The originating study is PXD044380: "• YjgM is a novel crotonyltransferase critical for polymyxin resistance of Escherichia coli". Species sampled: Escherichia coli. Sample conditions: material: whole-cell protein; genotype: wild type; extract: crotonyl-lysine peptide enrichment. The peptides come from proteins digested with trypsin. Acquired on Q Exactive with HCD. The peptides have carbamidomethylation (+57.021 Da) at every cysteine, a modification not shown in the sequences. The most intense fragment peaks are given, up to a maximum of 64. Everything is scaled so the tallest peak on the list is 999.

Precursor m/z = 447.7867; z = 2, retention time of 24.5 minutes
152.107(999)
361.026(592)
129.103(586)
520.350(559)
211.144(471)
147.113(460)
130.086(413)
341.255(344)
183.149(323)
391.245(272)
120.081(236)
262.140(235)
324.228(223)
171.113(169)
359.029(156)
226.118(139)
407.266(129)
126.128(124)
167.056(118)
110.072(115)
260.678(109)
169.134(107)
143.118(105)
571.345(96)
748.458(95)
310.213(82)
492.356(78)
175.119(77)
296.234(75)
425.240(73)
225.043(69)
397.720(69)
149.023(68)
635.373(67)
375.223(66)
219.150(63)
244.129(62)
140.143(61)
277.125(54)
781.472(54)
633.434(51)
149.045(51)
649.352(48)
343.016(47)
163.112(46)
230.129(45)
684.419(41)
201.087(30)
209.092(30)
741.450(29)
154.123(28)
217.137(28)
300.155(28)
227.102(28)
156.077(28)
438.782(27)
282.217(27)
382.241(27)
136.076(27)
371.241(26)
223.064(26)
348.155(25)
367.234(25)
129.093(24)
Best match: IPLK[Crotonyl]EVK
Probability: 90%
Mods: crotonylation on K4; Chemical formula: C43H75N9O11; Precursor mass error: +0.3 ppm; Share of listed intensity explained: 46%; Backbone bonds with an ion: 5 of 6; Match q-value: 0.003; Source protein: Thiosulfate sulfurtransferase PspE (pspE, P23857); Position in protein: 43-49; Precursor neutral mass: 893.559 Da; Order not fixed by the main ion series: E5-V6
Ions assigned: 129.103 [y1-H2O], 130.086 [y1-NH3], 147.113 [y1], 183.149 [a2], 211.144 [b2], 260.678 [b4++], 296.234 [a3], 324.228 [b3], 375.223 [y3], 382.241 [y6-H2O++], 391.245 [y6++], 407.266 [internal-PLK[Crotonyl]], 425.240 [internal-K[Crotonyl]EV], 438.782 [precursor-H2O++], 492.356 [a4], 520.350 [b4], 571.345 [y4], 635.373 [internal-PLK[Crotonyl]EV], 748.458 [b6]